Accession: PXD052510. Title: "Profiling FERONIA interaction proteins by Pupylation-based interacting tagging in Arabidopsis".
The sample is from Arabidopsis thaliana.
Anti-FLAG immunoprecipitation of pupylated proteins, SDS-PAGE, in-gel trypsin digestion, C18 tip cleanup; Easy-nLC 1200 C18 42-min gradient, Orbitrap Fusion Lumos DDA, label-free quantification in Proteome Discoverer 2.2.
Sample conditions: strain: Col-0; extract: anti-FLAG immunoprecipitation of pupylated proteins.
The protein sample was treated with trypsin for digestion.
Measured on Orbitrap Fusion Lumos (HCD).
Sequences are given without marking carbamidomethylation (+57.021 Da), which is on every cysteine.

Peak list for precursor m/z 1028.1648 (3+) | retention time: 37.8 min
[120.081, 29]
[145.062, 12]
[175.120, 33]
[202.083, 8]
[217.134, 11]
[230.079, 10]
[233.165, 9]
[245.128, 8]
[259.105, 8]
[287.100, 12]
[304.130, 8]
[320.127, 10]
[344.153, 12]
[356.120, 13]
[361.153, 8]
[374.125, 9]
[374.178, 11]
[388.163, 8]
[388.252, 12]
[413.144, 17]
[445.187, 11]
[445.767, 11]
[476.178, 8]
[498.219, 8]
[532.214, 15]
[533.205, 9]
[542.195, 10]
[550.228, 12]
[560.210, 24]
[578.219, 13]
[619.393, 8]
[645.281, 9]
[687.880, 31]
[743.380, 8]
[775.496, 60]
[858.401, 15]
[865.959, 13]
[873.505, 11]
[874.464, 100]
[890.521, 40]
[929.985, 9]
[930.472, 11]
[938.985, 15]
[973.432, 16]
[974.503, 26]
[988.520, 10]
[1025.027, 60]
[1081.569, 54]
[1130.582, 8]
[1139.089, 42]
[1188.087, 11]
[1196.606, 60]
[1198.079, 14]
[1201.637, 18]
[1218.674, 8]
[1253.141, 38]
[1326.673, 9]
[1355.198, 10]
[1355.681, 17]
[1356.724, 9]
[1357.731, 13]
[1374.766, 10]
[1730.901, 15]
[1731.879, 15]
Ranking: {"SGGGN[Deamidated]GFIDDITAEPFEGVNVDDLFALRR": 0.98}
Monoisotopic mass: 3081.4680 Da; Error: +1.5 ppm; Bond coverage: 17 of 28; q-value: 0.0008; Stretches of unproven order: S1-G2, N5-G6, P15-E17, G18-V19, N20-D22, L24-R28
Assignments:
[120.081, 29] <immonium F>
[145.062, 12] <b2>
[175.120, 33] <y1>
[202.083, 8] <b3>
[217.134, 11] <int. PF-CO>
[230.079, 10] <int. GGN[Deamidated]>
[233.165, 9] <unknown>
[245.128, 8] <int. PF>
[259.105, 8] <b4>
[287.100, 12] <int. GGGN[Deamidated]>
[304.130, 8] <unknown>
[320.127, 10] <int. N[Deamidated]GF>
[344.153, 12] <unknown>
[356.120, 13] <b5-H2O>
[361.153, 8] <unknown>
[374.125, 9] <unknown>
[374.178, 11] <unknown>
[388.163, 8] <unknown>
[388.252, 12] <y6 2+>
[413.144, 17] <b6-H2O>
[445.187, 11] <unknown>
[445.767, 11] <y7 2+>
[476.178, 8] <unknown>
[498.219, 8] <unknown>
[532.214, 15] <unknown>
[533.205, 9] <unknown>
[542.195, 10] <unknown>
[550.228, 12] <a7>
[560.210, 24] <b7-H2O>
[578.219, 13] <b7>
[619.393, 8] <unknown>
[645.281, 9] <unknown>
[687.880, 31] <y12 2+>
[743.380, 8] <unknown>
[775.496, 60] <y6>
[858.401, 15] <unknown>
[865.959, 13] <unknown>
[873.505, 11] <y7-NH3>
[874.464, 100] <y15 2+>
[890.521, 40] <y7>
[929.985, 9] <y16-H2O 2+>
[930.472, 11] <y16-NH3 2+>
[938.985, 15] <y16 2+>
[973.432, 16] <unknown>
[974.503, 26] <y17 2+>
[988.520, 10] <y8-NH3>
[1025.027, 60] <y18 2+>
[1081.569, 54] <y19 2+>
[1130.582, 8] <unknown>
[1139.089, 42] <y20 2+>
[1188.087, 11] <y21-NH3 2+>
[1196.606, 60] <y21 2+>
[1198.079, 14] <unknown>
[1201.637, 18] <y10-NH3>
[1218.674, 8] <y10>
[1253.141, 38] <y22 2+>
[1326.673, 9] <y23 2+>
[1355.198, 10] <unknown>
[1355.681, 17] <unknown>
[1356.724, 9] <unknown>
[1357.731, 13] <y12-NH3>
[1374.766, 10] <y12>
[1730.901, 15] <y15-NH3>
[1731.879, 15] <unknown>